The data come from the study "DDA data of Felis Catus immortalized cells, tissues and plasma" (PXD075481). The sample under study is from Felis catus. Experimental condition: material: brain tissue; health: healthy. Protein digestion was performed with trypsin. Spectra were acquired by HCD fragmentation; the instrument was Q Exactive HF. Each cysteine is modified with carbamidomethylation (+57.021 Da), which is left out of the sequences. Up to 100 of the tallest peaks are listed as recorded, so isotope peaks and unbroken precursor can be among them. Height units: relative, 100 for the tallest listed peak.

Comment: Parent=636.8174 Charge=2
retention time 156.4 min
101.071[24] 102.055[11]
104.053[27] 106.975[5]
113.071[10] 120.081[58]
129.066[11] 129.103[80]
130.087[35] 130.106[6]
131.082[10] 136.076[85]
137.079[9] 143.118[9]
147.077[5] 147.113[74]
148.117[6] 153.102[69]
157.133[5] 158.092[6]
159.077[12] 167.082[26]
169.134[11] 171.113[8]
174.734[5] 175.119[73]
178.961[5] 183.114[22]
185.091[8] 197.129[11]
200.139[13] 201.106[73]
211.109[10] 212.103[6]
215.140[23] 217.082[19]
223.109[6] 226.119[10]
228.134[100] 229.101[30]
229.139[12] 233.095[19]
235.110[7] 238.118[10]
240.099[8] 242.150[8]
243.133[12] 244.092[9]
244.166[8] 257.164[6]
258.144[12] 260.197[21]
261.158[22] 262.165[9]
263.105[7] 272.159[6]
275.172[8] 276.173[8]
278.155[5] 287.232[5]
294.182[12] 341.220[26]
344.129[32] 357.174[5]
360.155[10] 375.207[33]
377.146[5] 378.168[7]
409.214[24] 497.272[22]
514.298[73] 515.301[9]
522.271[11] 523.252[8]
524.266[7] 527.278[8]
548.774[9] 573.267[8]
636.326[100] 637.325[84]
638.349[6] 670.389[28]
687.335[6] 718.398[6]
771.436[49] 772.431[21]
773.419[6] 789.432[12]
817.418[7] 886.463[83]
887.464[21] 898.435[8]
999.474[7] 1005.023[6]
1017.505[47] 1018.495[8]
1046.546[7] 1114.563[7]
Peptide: GTPMDTGVPLER
ID confidence: 99%
Alternative assignments: none
Chemical formula: C53H89N15O19S | Monoisotopic mass: 1271.6180 Da | Error: +1.8 ppm | Cleavages seen: 7 of 11 | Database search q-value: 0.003 | Species: Felis catus | Neutral mass: 1271.620 Da
Fragment annotation: [(102.055, "immonium E"), (104.053, "immonium M"), (131.082, "a2"), (158.092, "y1-NH3"), (159.077, "b2"), (175.119, "y1"), (228.134, "a3"), (229.139, "a3 isotope"), (238.118, "b3-H2O"), (258.144, "TGV internal"), (344.129, "PMD internal"), (497.272, "y4-NH3"), (514.298, "y4"), (515.301, "y4 isotope"), (548.774, "y10-H2O 2+"), (670.389, "y6"), (771.436, "y7"), (886.463, "y8"), (887.464, "y8 isotope"), (1017.505, "y9"), (1114.563, "y10")]